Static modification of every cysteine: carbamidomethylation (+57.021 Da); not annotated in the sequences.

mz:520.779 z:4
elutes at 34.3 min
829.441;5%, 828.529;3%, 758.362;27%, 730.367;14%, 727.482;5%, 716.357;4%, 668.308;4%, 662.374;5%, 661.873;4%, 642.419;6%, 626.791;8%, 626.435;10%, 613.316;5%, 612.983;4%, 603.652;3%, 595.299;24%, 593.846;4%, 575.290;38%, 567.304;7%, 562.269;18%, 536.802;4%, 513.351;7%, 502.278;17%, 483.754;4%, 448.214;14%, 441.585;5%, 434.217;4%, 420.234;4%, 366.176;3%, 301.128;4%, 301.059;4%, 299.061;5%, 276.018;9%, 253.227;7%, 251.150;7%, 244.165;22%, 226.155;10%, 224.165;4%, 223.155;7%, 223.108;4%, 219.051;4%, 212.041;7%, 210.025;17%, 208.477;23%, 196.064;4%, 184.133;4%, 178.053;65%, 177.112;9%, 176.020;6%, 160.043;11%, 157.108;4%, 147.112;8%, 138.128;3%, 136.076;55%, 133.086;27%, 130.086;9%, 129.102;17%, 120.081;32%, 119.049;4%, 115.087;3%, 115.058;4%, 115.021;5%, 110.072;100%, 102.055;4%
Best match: RGYAFYHLDETTIRIPK (almost certain)
Elemental formula: C96H146N26O26
Calculated monoisotopic mass: 2079.0902 Da
Explained intensity: 63%
Bonds covered: 12 of 16
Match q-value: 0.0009
Observed mass: 2079.087 Da
Peak identities: 147.112 y1, 244.165 y2, 513.351 y4, 626.435 y5, 727.482 y6, 828.529 y7, 536.802 y9(2+), 661.873 y11(2+), 441.585 y11(3+), 595.299 b5, 758.362 b6, 448.214 b7(2+), 562.269 b9(2+), 626.791 b10(2+), 575.290 b14(3+), 612.983 b15(3+), 129.102 y1-18, 130.086 y1-17, 226.155 y2-18, 668.308 b11-18(2+), 567.304 a5, 730.367 a6, 223.155 int HL-28, 251.150 int HL, 301.128 int YH, 366.176 int HLD, 102.055 immonium E, 110.072 immonium H, 120.081 immonium F, 136.076 immonium Y, 613.316 b15(3+) isotope, 662.374 y11(2+) isotope

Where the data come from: Origin (species): Macrostomum lignano. Recorded for this sample: strain: DV1; material: adhesive footprints. Proteins were proteolysed with trypsin. Run on Q Exactive, fragmented with HCD.